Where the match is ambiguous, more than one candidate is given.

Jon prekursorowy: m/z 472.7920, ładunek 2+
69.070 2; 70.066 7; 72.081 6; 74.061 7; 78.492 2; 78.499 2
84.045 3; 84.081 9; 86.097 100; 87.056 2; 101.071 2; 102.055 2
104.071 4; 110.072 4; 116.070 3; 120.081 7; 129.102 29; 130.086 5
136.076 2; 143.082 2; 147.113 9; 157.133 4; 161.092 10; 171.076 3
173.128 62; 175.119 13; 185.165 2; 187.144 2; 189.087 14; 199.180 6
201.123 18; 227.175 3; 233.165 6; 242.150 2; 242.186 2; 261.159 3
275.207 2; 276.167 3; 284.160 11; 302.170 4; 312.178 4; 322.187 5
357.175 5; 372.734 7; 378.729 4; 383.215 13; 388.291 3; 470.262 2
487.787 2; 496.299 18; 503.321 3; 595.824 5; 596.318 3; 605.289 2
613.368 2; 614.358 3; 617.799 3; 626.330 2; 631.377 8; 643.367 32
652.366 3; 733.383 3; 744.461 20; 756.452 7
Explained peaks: 147.113 is y1 +K, 275.207 is y2 +K, 388.291 is y3 +L, 503.321 is y4 +D, 631.377 is y5 +Q, 744.461 is y6 +I, 372.734 is y6^2, 201.123 is b2 +SI, 129.102 is y1-18, 130.086 is y1-17, 613.368 is y5-18, 652.366 is b6-18, 173.128 is a2, 199.180 is int. II-28, 227.175 is int. II, 242.150 is int. IQ, 242.186 is int. LK, 357.175 is int. IQD, 470.262 is int. IIQD, 84.045 is Q-17 immonium, 84.081 is K-17 immonium, 86.097 is L/I immonium, 101.071 is Q immonium
Leading candidate: SIIQDLKK
Chance of being right: 0.99
Modifications: none; Chemical formula: C42H77N11O13; Share of listed intensity explained: 56%; Bond coverage: 6 of 7; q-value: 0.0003; Protein match: Ubiquitin carboxyl-terminal hydrolase 24 (USP24, Q9UPU5); Protein positions: 657-664; Organism: Homo sapiens; Observed mass: 943.569 Da; Order taken from the database: S1-I2

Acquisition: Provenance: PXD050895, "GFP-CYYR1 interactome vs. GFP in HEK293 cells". The sample derives from Homo sapiens. The sample: strain: HEK293; material: cell lysate; extract: GFP-Trap affinity pull-down. Digestion was done with trypsin. Precursors were fragmented using HCD; instrument: Q Exactive HF-X.